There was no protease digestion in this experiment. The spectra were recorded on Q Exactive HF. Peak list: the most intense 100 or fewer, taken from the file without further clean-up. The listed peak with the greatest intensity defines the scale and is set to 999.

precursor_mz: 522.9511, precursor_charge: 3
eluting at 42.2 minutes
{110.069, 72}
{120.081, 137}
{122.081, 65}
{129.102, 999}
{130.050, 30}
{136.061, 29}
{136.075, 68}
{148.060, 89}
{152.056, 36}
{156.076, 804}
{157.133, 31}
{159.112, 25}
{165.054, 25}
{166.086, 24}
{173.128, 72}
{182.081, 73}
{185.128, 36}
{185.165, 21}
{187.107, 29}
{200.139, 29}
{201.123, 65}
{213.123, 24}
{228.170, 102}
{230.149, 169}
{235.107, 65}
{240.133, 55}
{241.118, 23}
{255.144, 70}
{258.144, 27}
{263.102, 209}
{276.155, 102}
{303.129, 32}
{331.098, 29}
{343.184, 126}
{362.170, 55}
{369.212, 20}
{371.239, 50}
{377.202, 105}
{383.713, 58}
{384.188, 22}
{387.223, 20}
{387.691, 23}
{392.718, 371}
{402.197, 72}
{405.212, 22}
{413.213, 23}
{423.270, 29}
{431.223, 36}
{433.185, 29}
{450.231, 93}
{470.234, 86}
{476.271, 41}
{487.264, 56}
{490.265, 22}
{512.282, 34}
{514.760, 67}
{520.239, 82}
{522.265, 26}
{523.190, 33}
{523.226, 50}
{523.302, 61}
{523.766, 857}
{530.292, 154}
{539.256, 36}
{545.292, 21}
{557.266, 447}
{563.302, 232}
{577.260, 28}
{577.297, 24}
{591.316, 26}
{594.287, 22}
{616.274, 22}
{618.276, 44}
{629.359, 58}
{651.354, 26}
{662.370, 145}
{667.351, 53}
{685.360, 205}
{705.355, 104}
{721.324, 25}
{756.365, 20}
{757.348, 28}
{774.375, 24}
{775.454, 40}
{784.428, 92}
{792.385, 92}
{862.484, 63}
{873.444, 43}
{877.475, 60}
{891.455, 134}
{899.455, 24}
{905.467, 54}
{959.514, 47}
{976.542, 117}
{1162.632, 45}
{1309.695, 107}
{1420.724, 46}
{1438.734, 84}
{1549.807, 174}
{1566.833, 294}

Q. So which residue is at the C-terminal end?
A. Glutamate, symbol E.

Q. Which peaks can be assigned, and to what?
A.
ion	m/z
y1	148.060
y2	276.155
y3	377.202
y4	476.271
y5	563.302
y6	662.370
y7	775.454
y8	862.484
y11	1162.632
y12	1309.695
y13	1438.734
b2	258.144
b3	405.212
b4	520.239
b5	577.260
b6	705.355
b7	792.385
b8	905.467
y1-18	130.050
y5-18	545.292
y13-18	1420.724
b2-18	240.133
b2-17	241.118
b7-18	774.375
b7-18(2+)	387.691
a2	230.149
a8	877.475
precursor	1566.833
int. SLVS	387.223
immonium F	120.081

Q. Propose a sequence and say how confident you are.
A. KEFDGKSLVSVTKE [0.99]

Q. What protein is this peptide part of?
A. Heat shock protein HSP 90-beta (HSP90AB1, P08238, Homo sapiens), residues 526 to 539; number of other genes with the same peptide: 2.

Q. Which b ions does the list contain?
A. b2, b3, b4, b5, b6, b7 and b8.